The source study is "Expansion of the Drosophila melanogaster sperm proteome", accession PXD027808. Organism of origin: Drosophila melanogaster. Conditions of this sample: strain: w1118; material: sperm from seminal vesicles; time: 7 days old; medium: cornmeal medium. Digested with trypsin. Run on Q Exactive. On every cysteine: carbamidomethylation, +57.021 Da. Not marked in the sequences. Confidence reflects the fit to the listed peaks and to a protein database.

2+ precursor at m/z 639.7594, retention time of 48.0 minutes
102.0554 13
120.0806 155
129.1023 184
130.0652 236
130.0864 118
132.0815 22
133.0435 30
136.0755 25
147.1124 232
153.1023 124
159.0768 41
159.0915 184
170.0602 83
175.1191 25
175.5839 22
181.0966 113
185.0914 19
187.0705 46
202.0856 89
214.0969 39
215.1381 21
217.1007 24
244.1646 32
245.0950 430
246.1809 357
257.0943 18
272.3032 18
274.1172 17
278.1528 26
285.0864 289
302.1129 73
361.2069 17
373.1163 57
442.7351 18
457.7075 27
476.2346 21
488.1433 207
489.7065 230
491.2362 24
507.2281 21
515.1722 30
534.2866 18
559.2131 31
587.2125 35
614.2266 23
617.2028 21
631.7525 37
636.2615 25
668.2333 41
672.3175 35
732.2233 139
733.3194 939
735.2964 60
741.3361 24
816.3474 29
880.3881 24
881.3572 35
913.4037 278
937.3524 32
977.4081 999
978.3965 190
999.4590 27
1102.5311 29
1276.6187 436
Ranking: {"WDPM[+15.9949]PCDDVK": "firm, 99%"}
Modifications: oxidation on M4
Calculated monoisotopic mass: 1277.5057 Da
Share of listed intensity explained: 58%
Bonds covered: 7 of 9
Protein match: AT13777p (Dmel\CG12861, Q8T465)
Position in protein: 143-152
Peak assignments:
102.0554 13 none
120.0806 155 none
129.1023 184 y1-18
130.0652 236 none
130.0864 118 y1-17
132.0815 22 none
133.0435 30 Imm-C(cam)
136.0755 25 none
147.1124 232 y1
153.1023 124 none
159.0768 41 none
159.0915 184 Imm-W
170.0602 83 none
175.1191 25 none
175.5839 22 none
181.0966 113 none
185.0914 19 none
187.0705 46 none
202.0856 89 none
214.0969 39 none
215.1381 21 none
217.1007 24 int(PM[+15.9949]-28)
244.1646 32 none
245.0950 430 int(PM[+15.9949])
246.1809 357 y2
257.0943 18 none
272.3032 18 none
274.1172 17 a2
278.1528 26 none
285.0864 289 none
302.1129 73 b2
361.2069 17 y3
373.1163 57 int(PCD)
442.7351 18 none
457.7075 27 none
476.2346 21 y4
488.1433 207 int(PCDD)
489.7065 230 none
491.2362 24 none
507.2281 21 none
515.1722 30 none
534.2866 18 none
559.2131 31 none
587.2125 35 int(PCDDV)
614.2266 23 none
617.2028 21 int(PM[+15.9949]PCD)
631.7525 37 none
636.2615 25 y5
668.2333 41 none
672.3175 35 none
732.2233 139 none
733.3194 939 y6
735.2964 60 none
741.3361 24 none
816.3474 29 none
880.3881 24 none
881.3572 35 none
913.4037 278 y8-64
937.3524 32 none
977.4081 999 y8
978.3965 190 none
999.4590 27 none
1102.5311 29 none
1276.6187 436 none